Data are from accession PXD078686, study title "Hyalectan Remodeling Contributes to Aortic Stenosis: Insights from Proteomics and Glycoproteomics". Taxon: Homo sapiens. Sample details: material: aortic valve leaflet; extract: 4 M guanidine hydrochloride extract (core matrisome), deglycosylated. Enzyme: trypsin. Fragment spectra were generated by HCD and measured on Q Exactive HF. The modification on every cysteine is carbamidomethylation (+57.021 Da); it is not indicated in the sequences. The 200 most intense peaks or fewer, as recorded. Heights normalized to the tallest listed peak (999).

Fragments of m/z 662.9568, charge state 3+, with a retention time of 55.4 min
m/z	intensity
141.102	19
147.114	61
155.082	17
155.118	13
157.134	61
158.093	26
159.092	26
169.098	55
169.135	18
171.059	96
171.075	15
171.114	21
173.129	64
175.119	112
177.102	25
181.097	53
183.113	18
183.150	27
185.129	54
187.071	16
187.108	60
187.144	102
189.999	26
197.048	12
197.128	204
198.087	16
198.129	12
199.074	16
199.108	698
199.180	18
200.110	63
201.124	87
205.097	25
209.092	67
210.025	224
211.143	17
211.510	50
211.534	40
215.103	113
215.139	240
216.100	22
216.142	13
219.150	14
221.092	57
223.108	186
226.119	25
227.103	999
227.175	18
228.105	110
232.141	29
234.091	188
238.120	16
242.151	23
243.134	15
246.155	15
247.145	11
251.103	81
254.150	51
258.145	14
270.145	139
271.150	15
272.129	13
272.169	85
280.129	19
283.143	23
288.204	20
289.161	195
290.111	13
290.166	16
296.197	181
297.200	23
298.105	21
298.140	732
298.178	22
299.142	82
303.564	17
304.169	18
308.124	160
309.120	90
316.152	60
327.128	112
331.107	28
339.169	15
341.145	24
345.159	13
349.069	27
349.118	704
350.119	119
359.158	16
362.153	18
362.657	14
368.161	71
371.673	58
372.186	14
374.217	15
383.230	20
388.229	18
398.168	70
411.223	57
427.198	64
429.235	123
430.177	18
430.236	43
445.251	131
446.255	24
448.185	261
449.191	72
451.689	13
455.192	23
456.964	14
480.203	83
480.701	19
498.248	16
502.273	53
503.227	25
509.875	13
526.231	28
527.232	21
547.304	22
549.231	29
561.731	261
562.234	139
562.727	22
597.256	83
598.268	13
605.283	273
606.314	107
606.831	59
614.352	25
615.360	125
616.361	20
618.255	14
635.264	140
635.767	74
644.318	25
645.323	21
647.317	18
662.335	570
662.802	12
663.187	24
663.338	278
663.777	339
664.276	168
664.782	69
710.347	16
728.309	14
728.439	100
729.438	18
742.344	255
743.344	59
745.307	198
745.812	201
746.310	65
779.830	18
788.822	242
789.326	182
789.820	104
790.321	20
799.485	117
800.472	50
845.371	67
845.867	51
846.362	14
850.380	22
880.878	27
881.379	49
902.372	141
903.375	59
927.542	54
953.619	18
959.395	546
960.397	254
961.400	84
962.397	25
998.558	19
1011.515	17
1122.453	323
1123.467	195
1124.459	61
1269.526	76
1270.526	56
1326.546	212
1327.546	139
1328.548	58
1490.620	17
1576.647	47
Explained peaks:
| m/z | ion |
|---|---|
| 175.119 | y1 +R |
| 232.141 | y2 +G |
| 289.161 | y3 +G |
| 388.229 | y4 +V |
| 445.251 | y5 +G |
| 605.283 | y6 +C |
| 742.344 | y7 +H |
| 371.673 | y7++ |
| 902.372 | y8 +C |
| 451.689 | y8++ |
| 959.395 | y9 +G |
| 480.203 | y9++ |
| 1122.453 | y10 +Y |
| 561.731 | y10++ |
| 1269.526 | y11 +F |
| 635.264 | y11++ |
| 1326.546 | y12 +G |
| 745.307 | y13++ +Y |
| 1576.647 | y14 +S |
| 788.822 | y14++ |
| 845.371 | y15++ +L |
| 880.878 | y16++ +A |
| 227.103 | b2 +[+26.0157]-EA |
| 298.140 | b3 +A |
| 411.223 | b4 +L |
| 158.093 | y1-NH3 |
| 271.150 | y3-H2O |
| 209.092 | b2-H2O |
| 280.129 | b3-H2O |
| 199.108 | a2 |
| 270.145 | a3 |
| 383.230 | a4 |
| 157.134 | int. AL-CO |
| 173.129 | int. LS-CO |
| 177.102 | int. GF-CO |
| 183.113 | int. LS-H2O |
| 185.129 | int. AL |
| 201.124 | int. LS |
| 205.097 | int. GF |
| 221.092 | int. YG |
| 223.108 | int. SY-CO |
| 251.103 | int. SY |
| 290.111 | int. SYG-H2O |
| 308.124 | int. SYG |
| 368.161 | int. YGF |
| 455.192 | int. SYGF |
| 200.110 | a2 iso1 |
| 228.105 | b2 iso1 |
| 290.166 | y3 iso1 |
| 299.142 | b3 iso1 |
| 446.255 | y5 iso1 |
| 480.701 | y9++ iso1 |
| 562.234 | y10++ iso1 |
| 635.767 | y11++ iso1 |
| 743.344 | y7 iso1 |
| 745.812 | y13++ iso1 |
| 746.310 | y13++ iso2 |
| 789.326 | y14++ iso1 |
| 845.867 | y15++ iso1 |
| 846.362 | y15++ iso2 |
| 881.379 | y16++ iso1 |
| 903.375 | y8 iso1 |
| 960.397 | y9 iso1 |
| 961.400 | y9 iso2 |
| 962.397 | y9 iso3 |
| 1270.526 | y11 iso1 |
| 1327.546 | y12 iso1 |
| 1328.548 | y12 iso2 |
Best candidate: [+26.0157]-EAALSYGFYGCHCGVGGR 90%
Modifications: an acetaldehyde adduct on the N-terminus
Intensity explained: 55%
Bond coverage: 16 of 17
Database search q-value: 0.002
Protein: Phospholipase A2, membrane associated (PLA2G2A, P14555)
Position in protein: 36-53
Protein's organism: Homo sapiens
Observed mass: 1985.849 Da
Order not fixed by the main ion series: E1-A2